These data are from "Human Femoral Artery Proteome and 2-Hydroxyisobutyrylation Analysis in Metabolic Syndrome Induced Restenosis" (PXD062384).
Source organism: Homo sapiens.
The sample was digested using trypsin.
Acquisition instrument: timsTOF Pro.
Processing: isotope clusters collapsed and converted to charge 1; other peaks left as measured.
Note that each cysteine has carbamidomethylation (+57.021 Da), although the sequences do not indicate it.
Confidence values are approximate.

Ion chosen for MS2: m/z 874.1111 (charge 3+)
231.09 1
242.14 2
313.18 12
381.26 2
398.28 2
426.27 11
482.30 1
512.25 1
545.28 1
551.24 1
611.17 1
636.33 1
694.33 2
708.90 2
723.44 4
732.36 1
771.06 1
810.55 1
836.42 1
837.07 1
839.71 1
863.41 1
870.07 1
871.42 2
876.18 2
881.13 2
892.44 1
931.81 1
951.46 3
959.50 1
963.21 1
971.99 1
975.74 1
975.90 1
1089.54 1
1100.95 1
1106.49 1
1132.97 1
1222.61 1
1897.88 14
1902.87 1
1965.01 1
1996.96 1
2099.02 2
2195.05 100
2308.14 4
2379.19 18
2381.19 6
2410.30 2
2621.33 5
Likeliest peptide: IQALPTVPVTEEHVGSGLECPVCK [very likely, 90%]
Share of listed intensity explained: 73%
Bonds covered: 7 of 23
Organism: Homo sapiens
Observed mass: 2619.311 Da
What each peak is: 313.18 b3 | 398.28 a4 | 426.27 b4 | 723.44 b7 | 836.42 y23(3+) | 1106.49 y10 | 1897.88 y17 | 1996.96 y18 | 2195.05 y20 | 2308.14 y21 | 2379.19 y22